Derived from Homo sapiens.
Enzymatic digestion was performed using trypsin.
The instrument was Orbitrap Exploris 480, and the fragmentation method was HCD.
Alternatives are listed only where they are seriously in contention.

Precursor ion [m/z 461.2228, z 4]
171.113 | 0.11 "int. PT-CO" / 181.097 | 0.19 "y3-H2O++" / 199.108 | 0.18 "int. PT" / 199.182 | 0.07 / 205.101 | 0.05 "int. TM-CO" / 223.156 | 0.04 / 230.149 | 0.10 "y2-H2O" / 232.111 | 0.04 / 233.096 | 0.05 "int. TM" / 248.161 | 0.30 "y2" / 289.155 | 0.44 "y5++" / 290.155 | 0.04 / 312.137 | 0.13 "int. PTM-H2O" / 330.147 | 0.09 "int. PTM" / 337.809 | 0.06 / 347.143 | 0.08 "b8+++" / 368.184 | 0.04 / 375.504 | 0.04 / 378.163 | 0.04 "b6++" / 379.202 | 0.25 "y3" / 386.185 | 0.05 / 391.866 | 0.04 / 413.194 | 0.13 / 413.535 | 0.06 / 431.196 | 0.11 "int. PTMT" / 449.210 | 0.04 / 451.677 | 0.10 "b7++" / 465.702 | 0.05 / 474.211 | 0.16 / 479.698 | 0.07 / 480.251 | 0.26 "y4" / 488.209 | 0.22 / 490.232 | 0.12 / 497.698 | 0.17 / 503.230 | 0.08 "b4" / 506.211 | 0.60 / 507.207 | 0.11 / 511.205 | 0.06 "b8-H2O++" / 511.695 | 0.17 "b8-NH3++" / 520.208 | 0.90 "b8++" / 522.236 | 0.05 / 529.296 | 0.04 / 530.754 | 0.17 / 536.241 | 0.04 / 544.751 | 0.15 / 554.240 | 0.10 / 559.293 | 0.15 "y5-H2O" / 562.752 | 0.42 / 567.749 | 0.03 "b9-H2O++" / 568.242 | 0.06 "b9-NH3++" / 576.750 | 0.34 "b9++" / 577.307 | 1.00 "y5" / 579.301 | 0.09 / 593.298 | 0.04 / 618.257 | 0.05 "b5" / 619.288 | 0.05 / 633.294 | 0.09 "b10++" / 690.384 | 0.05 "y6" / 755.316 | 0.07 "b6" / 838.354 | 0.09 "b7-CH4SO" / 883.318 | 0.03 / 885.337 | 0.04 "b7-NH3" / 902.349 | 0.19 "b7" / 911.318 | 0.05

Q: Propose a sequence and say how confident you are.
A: KC(cam)VDDHM(ox)HLIPTMTK (prob. 0.99)

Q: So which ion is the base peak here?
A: At m/z 577.307 the ion is y5, which denotes the last 5 residues (PTMTK), charge 1+.

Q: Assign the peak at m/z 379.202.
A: The peak at m/z 379.202 belongs to y3, i.e. the last 3 residues (MTK), charge 1+.